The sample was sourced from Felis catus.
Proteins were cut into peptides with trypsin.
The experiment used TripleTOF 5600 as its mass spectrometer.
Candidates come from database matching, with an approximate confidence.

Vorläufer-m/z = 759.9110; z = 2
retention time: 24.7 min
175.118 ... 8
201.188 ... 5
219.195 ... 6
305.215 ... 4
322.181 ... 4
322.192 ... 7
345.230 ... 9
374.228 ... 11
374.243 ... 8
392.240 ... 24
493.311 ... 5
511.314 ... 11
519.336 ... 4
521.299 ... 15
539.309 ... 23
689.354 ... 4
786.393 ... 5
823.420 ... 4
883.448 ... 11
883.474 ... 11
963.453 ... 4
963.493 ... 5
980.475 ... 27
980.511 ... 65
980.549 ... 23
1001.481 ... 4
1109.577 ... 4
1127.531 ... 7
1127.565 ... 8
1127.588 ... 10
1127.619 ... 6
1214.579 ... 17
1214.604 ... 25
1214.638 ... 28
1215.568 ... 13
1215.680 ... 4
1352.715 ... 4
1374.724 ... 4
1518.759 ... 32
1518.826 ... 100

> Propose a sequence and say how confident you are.
[iTRAQ8plex]-SFPPPGSAEGLR (99%)

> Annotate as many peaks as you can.
y1 175.118, y3 345.230, y7 689.354, y9 883.474, y10 980.511, y11 1127.588, b1 392.240, b2 539.309, y10-NH3 963.493, y11-H2O 1109.577, b2-H2O 521.299, a2 511.314

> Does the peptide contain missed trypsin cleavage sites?
No.

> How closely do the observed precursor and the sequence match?
From the calculated m/z, 759.9145, an error of -4.6 ppm follows.